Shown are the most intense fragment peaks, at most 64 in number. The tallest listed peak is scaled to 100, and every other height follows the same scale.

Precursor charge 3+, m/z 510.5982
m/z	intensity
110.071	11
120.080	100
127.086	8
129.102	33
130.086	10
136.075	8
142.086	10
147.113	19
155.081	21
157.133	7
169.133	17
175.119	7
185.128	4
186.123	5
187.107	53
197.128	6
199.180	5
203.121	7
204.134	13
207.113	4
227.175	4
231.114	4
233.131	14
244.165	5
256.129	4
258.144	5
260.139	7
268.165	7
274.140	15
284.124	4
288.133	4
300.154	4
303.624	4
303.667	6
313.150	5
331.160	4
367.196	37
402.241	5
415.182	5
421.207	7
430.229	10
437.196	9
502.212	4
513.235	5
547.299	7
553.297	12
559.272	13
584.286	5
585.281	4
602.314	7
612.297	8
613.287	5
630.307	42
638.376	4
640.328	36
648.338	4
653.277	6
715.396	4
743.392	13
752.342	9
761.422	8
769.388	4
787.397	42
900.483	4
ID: KSDVEAIFSK[Carboxymethyl]YGK
How sure: leaning, 75%
Could also be: -
Fragment assignments: imm(F) at 120.080 | y1-H2O at 129.102 | y1-NH3 at 130.086 | imm(Y) at 136.075 | y1 at 147.113 | internal-AI-CO at 157.133 | internal-AI at 185.128 | y2-H2O at 186.123 | y2-NH3 at 187.107 | y2 at 204.134 | internal-SK[Carboxymethyl]-H2O at 256.129 | internal-SK[Carboxymethyl] at 274.140 | internal-VEA at 300.154 | b3-H2O at 313.150 | b3 at 331.160 | y3 at 367.196 | internal-DVEA at 415.182 | internal-FSK[Carboxymethyl] at 421.207 | b4 at 430.229 | y4 at 553.297 | b5 at 559.272 | a6 at 602.314 | b6-H2O at 612.297 | b6-NH3 at 613.287 | b6 at 630.307 | y5 at 640.328 | a7 at 715.396 | b7 at 743.392 | y6-H2O at 769.388 | y6 at 787.397 | y7 at 900.483

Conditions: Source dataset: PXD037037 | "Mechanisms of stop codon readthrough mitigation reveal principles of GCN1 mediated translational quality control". The study covers Caenorhabditis elegans and Homo sapiens. Peptides were produced with trypsin as the protease. MS instrument: Q Exactive HF | fragmentation: HCD.